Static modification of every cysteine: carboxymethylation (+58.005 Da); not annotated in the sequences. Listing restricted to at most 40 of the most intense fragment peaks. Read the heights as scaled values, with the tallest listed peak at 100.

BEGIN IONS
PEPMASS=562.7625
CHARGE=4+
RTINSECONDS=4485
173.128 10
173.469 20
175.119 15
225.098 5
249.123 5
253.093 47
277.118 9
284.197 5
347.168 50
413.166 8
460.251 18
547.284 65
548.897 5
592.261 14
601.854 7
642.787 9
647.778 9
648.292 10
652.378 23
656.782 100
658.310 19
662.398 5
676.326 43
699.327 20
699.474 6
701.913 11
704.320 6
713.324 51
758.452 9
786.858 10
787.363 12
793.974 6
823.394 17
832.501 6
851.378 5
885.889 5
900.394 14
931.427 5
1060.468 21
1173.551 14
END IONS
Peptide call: DHPDLQGHPADEIFESIGDR
ID confidence: 0.99
Modifications: none; Precursor error: +0.7 ppm; Explained intensity: 73%; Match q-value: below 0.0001; Species: Sus scrofa
Matched peaks:
ion	m/z
y1	175.119
y3	347.168
y4	460.251
y5	547.284
y6	676.326
y7	823.394
b2	253.093
b8	900.394
b11(2+)	592.261
b12(2+)	656.782
b13(2+)	713.324
b14(2+)	786.858
b15(2+)	851.378
y6-H2O	658.310
b12-H2O(2+)	647.778
b13-H2O(2+)	704.320
b16-H2O(2+)	885.889
a2	225.098
int. FE-CO	249.123
int. FE	277.118
int. PADE	413.166
b14(2+) M+1	787.363

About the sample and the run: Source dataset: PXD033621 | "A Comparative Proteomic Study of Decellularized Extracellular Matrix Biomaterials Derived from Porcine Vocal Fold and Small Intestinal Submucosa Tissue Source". The sample material stems from Sus scrofa. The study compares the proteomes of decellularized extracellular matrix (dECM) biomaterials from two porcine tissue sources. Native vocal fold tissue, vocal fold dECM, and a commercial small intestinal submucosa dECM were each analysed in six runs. Conditions of this sample: material: vocal fold; treatment: decellularized. The peptides result from digestion with trypsin. For these measurements the instrument was Orbitrap Fusion.